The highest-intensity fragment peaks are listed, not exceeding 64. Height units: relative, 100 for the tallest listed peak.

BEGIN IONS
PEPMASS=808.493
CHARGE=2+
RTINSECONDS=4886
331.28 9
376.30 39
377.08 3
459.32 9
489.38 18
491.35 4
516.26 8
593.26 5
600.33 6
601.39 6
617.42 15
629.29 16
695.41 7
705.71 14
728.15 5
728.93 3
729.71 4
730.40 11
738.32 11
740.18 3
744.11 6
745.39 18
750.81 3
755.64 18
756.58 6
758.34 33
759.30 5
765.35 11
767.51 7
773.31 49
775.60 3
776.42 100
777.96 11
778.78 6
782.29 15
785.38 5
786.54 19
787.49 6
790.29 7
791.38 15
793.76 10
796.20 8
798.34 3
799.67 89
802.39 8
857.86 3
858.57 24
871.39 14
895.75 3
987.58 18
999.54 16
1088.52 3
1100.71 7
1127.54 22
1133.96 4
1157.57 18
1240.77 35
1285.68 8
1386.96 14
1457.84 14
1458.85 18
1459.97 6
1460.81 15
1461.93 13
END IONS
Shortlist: {"[+229.1629]-TQGLELQQIK[+229.1629]": "firm, 99%"}
Chemical formula: C66[13C]8H128N16[15N]2O21
Backbone bonds with an ion: 9 of 9
Protein: PX domain-containing protein kinase-like protein (Pxk, Q8BX57)
Protein positions: 257-266
Precursor neutral mass: 1614.971 Da
Peak labels:
- b1, 331.28
- y1, 376.30
- b2, 459.32
- y2, 489.38
- b3, 516.26
- y3-NH3, 600.33
- a4, 601.39
- y3, 617.42
- b4, 629.29
- a5, 730.40
- y4, 745.39
- b5, 758.34
- b5 13C, 759.30
- p-H2O^2+, 799.67
- y5, 858.57
- b6, 871.39
- y6, 987.58
- b7, 999.54
- y7, 1100.71
- b8, 1127.54
- y8, 1157.57
- b9, 1240.77
- y9, 1285.68

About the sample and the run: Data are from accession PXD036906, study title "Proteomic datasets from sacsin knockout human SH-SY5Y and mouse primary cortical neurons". Species: Mus musculus. Protease used: trypsin. Fragmentation | CID. Expect fragment mass errors of up to 0.5 m/z.